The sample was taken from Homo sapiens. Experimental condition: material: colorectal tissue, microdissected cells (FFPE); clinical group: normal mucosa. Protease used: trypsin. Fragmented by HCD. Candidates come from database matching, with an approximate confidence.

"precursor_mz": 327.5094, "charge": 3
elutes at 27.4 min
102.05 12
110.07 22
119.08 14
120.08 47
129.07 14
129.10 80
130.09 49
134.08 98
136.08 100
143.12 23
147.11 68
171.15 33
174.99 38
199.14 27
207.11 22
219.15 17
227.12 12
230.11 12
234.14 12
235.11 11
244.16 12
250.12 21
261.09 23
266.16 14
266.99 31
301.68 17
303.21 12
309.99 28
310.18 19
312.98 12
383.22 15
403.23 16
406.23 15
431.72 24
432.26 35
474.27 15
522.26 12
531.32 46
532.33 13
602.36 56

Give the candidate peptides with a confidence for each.
TNYAVERK - 99%

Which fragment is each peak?
147.11 y1 | 303.21 y2 | 531.32 y4 | 266.16 y4 2+ | 602.36 y5 | 301.68 y5 2+ | 383.22 y6 2+ | 129.10 y1-H2O | 130.09 y1-NH3 | 431.72 y7-NH3 2+ | 102.05 E immonium | 136.08 Y immonium